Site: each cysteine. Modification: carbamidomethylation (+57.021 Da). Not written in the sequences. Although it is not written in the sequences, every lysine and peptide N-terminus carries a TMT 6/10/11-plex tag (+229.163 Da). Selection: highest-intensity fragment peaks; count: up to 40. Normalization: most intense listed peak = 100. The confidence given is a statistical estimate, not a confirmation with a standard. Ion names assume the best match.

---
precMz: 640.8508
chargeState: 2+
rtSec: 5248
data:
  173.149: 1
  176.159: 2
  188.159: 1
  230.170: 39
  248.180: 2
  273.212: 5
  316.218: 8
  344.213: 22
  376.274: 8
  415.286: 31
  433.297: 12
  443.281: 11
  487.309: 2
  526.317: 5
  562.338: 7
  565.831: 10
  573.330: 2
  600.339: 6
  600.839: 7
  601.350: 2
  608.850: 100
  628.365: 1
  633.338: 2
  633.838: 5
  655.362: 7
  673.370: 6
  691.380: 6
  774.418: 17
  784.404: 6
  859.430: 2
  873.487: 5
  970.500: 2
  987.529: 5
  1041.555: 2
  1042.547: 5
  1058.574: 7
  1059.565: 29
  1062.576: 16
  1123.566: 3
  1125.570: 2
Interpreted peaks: 376.274 = y1 | 433.297 = y2 | 562.338 = y3 | 691.380 = y4 | 344.213 = b1 | 443.281 = b2 | 673.370 = y4-H2O | 774.418 = y5-CH4SO | 873.487 = y6-CH4SO | 526.317 = b3-CH4SO | 655.362 = b4-CH4SO | 784.404 = b5-CH4SO | 316.218 = a1 | 415.286 = a2 | 608.850 = precursor-CH4SO²⁺ | 230.170 = tag ion
What it could be:
#1 NVM[Oxidation]EEGK (prob. 99%)
PTMs: oxidation on M3 | Formula: C48[13C]8H95N11[15N]2O18S | Calculated monoisotopic mass: 1279.6848 Da | Error: +1.8 ppm | Cleavages seen: 6 of 6 | Protein match: Coatomer subunit beta' (COPB2, P35606) | Position in protein: 834-840 | Species: Homo sapiens | Measured neutral mass: 1279.687 Da

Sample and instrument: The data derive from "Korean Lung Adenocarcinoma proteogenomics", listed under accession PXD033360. Biological source: Homo sapiens. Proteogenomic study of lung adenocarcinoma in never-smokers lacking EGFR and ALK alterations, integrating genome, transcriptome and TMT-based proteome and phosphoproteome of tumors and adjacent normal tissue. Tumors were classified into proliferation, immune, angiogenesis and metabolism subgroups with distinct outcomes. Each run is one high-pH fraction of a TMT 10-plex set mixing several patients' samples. Recorded for this sample: material: lung tissue; clinical group: never-smoker lung adenocarcinoma without EGFR or ALK alteration; extract: tryptic peptides, high-pH reversed-phase fraction, global proteome; fraction: 8. The peptides result from digestion with trypsin. Instrument: Q Exactive (fragmentation by HCD).